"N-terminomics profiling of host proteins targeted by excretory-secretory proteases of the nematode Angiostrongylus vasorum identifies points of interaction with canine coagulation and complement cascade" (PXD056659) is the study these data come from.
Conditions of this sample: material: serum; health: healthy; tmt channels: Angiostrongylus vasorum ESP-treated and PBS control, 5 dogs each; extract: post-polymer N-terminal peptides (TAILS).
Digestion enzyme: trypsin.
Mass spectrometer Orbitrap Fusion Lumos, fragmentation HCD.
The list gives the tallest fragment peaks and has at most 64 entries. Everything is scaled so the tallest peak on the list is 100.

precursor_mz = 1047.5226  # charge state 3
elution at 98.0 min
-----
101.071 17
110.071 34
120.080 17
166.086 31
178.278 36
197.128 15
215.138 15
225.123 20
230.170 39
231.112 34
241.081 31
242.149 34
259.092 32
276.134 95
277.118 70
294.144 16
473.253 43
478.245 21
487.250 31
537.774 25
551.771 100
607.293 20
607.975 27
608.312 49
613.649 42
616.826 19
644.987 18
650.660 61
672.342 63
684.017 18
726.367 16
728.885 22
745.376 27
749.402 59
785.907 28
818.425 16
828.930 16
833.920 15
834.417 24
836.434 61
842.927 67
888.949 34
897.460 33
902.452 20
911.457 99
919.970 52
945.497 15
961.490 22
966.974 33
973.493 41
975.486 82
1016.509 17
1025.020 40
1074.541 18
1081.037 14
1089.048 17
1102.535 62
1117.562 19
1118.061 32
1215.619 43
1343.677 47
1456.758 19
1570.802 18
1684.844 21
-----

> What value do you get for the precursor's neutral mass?
Computed: 3139.546 Da. Method: (m/z − 1.00728) × 3.

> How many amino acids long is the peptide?
24 residues in total.

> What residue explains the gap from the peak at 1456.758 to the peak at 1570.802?
A residue mass of 114.043, that of asparagine (N), matches the observed gap of 114.044.

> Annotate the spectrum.
101.071 → imm Q
110.071 → imm H
120.080 → imm F
166.086 → y1
230.170 → intact tag
241.081 → internal EE-H2O
242.149 → internal LQ
259.092 → internal EE
276.134 → y2-H2O
277.118 → y2-NH3
294.144 → y2
478.245 → b6-H2O 2+
487.250 → b6 2+
551.771 → b7 2+
608.312 → b8 2+
672.342 → b9 2+
728.885 → b10 2+
749.402 → b4
785.907 → b11 2+
818.425 → b5-H2O
833.920 → b12-H2O 2+
834.417 → b12-NH3 2+
836.434 → b5
842.927 → b12 2+
902.452 → b13-H2O 2+
911.457 → b13 2+
945.497 → a6
966.974 → b14-NH3 2+
973.493 → b6
975.486 → b14 2+
1016.509 → b15-NH3 2+
1025.020 → b15 2+
1074.541 → a7
1089.048 → b16 2+
1102.535 → b7
1117.562 → b17 2+
1118.061 → b17 2+ iso1
1215.619 → b8
1343.677 → b9
1456.758 → b10
1570.802 → b11
1684.844 → b12

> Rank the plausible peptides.
[TMT6plex]-SGFK[Succinyl]SHELQLNNHQVQGLEEELQF [0.90]

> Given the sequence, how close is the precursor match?
theoretical_mz=1047.5211; error=+1.5 ppm.

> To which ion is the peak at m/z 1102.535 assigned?
At m/z 1102.535: b7, corresponding to the first 7 residues (SGFKSHE), charge 1+.

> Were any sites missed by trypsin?
Missed sites: 0.